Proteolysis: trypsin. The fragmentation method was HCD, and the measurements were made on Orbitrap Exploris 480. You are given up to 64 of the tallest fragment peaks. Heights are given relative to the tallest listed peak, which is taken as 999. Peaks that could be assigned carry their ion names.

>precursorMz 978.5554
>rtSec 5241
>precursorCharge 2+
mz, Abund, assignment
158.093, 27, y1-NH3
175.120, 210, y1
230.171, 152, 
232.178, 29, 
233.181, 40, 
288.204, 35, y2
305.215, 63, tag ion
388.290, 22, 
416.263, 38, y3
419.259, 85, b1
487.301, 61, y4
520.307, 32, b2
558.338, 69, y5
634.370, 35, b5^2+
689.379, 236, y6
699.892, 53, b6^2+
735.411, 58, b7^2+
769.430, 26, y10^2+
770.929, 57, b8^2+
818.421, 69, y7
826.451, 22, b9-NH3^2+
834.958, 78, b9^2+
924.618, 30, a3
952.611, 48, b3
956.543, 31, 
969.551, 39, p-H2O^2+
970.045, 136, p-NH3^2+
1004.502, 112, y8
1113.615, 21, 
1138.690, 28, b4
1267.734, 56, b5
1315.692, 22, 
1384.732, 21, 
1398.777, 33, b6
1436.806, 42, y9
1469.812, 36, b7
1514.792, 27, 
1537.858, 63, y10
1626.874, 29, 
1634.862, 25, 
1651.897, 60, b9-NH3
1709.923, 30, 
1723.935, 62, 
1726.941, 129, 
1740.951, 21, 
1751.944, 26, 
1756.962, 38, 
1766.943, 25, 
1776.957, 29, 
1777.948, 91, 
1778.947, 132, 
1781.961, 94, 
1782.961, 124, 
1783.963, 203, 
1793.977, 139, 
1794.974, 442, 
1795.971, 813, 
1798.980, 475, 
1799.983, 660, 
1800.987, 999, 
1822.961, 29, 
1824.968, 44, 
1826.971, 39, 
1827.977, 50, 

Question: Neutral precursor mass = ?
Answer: 1955.096 Da, calculated as (m/z − 1.00728) × 2.

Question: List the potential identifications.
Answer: (tmtpro)-NTK(tmtpro)WEMAAQLR (confidence 99%)

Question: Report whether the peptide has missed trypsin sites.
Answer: n = 1; after K3.